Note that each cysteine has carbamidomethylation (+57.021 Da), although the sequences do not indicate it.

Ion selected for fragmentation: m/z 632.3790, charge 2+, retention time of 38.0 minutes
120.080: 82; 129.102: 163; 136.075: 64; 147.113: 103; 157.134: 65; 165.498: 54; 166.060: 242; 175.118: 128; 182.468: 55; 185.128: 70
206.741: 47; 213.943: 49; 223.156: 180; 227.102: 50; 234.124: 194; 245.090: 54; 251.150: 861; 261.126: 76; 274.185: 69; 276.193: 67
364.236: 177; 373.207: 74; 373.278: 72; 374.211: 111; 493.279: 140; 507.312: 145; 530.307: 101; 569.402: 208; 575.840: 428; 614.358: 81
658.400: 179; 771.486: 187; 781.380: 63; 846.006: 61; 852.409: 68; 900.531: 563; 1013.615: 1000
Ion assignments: [(175.118, "y1 +R"), (530.307, "y4 +QLN"), (658.400, "y5 +K"), (771.486, "y6 +I"), (900.531, "y7 +E"), (1013.615, "y8 +L"), (507.312, "y8++"), (575.840, "y9++ +H"), (251.150, "b2 +IH"), (364.236, "b3 +L"), (493.279, "b4 +E"), (223.156, "a2")]
Suggested sequence: IHLEIKQLNR (0.99)
PTMs: none
Elemental formula: C56H98N18O15
Precursor mass error: -1.9 ppm
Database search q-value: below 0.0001
Protein match: Protein ERGIC-53 (LMAN1, P49257)
Protein positions: 341-350
Species: Homo sapiens
Neutral mass: 1262.743 Da

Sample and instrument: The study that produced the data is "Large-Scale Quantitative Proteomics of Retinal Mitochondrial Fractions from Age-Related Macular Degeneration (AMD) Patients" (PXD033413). This one is from Homo sapiens. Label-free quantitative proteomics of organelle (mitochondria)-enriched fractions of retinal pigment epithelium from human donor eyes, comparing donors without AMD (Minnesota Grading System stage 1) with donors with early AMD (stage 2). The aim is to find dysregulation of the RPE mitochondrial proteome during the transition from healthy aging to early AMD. Conditions of this sample: material: retinal pigment epithelium, organelle-enriched fraction; clinical group: no AMD (Minnesota Grading System stage 1). The sample was digested using trypsin. Tandem mass spectra were obtained on Orbitrap Fusion Lumos.